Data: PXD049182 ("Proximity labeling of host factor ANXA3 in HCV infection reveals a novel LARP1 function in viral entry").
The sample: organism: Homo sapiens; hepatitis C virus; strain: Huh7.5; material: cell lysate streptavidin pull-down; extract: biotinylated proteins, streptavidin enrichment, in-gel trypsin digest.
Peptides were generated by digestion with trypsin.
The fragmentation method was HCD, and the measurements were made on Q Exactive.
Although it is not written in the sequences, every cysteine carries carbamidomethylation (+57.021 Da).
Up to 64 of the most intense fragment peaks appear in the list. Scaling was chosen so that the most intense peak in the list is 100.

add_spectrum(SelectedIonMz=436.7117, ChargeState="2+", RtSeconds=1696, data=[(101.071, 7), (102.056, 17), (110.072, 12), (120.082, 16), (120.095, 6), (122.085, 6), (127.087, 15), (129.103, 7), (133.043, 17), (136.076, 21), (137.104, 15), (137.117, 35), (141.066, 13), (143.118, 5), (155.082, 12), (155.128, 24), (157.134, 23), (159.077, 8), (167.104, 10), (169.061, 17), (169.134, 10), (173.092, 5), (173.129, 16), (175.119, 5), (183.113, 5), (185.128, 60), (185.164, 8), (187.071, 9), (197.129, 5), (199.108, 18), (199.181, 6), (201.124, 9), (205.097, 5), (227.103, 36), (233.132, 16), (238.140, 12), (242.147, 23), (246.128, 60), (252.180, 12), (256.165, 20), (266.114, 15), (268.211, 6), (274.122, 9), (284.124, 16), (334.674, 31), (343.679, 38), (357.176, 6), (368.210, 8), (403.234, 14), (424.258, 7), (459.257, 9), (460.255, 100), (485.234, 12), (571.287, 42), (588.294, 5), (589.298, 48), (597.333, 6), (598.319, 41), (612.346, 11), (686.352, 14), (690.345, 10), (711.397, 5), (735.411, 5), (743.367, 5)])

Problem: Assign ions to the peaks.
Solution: 185.128 y1 +R(+10); 256.165 y2 +A; 403.234 y3 +F; 460.255 y4 +G; 589.298 y5 +E; 686.352 y6 +P; 343.679 y6^2; 743.367 y7 +G; 187.071 b2 +EG; 284.124 b3 +P; 571.287 y5-H2O; 334.674 y6-H2O^2; 169.061 b2-H2O; 266.114 b3-H2O; 102.056 a1; 159.077 a2; 127.087 internal GP-CO; 155.082 internal GP; 199.108 internal PE-CO; 205.097 internal GF; 227.103 internal PE; 120.082 immonium F

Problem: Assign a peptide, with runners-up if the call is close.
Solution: EGPEGFAR(+10)
Est. probability: 99%